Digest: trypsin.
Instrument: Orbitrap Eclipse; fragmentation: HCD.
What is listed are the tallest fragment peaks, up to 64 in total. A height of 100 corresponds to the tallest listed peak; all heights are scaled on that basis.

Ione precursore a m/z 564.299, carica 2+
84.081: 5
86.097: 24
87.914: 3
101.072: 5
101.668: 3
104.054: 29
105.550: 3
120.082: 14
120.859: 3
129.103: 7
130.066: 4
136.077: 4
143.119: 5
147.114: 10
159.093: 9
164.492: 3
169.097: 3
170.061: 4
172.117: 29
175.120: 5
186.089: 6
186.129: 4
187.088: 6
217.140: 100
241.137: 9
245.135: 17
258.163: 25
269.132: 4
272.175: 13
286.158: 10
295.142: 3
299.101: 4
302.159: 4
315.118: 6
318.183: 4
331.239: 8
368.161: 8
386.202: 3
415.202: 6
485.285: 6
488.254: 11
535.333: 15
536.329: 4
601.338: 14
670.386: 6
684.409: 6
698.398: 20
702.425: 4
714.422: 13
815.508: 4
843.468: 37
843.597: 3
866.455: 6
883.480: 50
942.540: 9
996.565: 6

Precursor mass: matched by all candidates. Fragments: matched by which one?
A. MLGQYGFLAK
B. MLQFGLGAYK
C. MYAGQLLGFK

Chosen: A (MLGQYGFLAK). Compare the matched b and y ions: 8 for A, 4 for B and 2 for C.

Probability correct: 99%
Interpreted peaks:
- immonium K-NH3, 84.081
- immonium L/I, 86.097
- immonium Q, 101.072
- immonium M, 104.054
- immonium F, 120.082
- y_1-H2O, 129.103
- immonium Y, 136.077
- y_1, 147.114
- GQ internal, 186.089
- a_2, 217.140
- b_2, 245.135
- b_3, 302.159
- y_3, 331.239
- y_5, 535.333
- y_6, 698.398
- y_8-NH3, 866.455
- y_8, 883.480
- y_9, 996.565
Probably mixed in: WVEILSEPR/2 at m/z 564.81, with y_1 175.120, y_2 272.175, b_2 286.158, b_3 415.202, y_4 488.254, y_5 601.338, y_6 714.422, y_7 843.468, y_8 942.540